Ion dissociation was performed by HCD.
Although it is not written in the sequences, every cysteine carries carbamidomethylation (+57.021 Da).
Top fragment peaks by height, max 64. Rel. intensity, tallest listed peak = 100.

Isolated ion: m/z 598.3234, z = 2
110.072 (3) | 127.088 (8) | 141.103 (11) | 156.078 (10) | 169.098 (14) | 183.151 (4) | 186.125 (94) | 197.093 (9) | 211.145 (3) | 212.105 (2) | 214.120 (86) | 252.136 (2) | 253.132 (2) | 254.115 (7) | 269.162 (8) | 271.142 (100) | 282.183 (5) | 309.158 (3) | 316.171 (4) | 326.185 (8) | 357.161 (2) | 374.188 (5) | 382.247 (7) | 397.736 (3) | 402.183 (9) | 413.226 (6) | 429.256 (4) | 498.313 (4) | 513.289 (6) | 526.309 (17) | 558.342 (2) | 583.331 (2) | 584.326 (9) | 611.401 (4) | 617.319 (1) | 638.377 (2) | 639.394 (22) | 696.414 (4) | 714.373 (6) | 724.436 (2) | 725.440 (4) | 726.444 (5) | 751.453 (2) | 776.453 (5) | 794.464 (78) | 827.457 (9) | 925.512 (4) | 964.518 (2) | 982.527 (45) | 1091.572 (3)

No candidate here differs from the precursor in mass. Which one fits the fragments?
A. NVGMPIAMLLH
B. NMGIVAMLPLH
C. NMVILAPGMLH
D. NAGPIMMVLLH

Answer A: NVGMPIAMLLH.

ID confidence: 99%
Fragment annotation: y1 (156.078); y2 (269.162); y3 (382.247); y4 (513.289); y5 (584.326); y7 (794.464); y7²⁺ (397.736); y8 (925.512); y9 (982.527); b2 (214.120); b3 (271.142); b4 (402.183); b2-NH3 (197.093); b3-H2O (253.132); b3-NH3 (254.115); a2 (186.125); a4 (374.188); int(PI-CO) (183.151); int(PI) (211.145); int(PIA) (282.183); int(IAM) (316.171); int(MPIA) (413.226); int(IAML) (429.256); int(PIAML) (526.309); int(PIAMLL) (639.394); imm. H (110.072)